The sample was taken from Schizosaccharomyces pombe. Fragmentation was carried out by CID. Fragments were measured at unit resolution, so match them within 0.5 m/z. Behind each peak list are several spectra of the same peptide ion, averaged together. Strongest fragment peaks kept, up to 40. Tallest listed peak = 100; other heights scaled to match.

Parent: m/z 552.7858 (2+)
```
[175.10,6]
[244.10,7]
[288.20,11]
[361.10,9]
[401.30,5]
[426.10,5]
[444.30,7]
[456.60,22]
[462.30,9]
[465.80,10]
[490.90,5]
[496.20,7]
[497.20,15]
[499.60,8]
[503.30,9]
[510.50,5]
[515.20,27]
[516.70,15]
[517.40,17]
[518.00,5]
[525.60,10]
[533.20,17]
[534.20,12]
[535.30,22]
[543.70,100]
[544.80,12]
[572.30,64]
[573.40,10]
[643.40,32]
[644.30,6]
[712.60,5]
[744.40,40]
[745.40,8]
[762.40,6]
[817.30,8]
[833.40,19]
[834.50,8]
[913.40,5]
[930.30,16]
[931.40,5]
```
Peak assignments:
mz,ion
288.20,y2
361.10,b4
401.30,y3
465.80,y9++
497.20,y4-H2O
515.20,y4 or b6-H2O
533.20,b6
543.70,precursor-H2O++
572.30,y5
573.40,y5 iso1
643.40,y6
644.30,y6 iso1
744.40,y7
745.40,y7 iso1
817.30,b9
930.30,b10 or y9
Proposed peptide: SSGETAGNILR
Confidence: 99%
Alternatives: none
PTMs: none; Chemical formula: C44H77N15O18; Calculated mass: 1103.5571 Da; Explained intensity: 62%; Order not shown by the fragments: G3-E4, G7-N8, L10-R11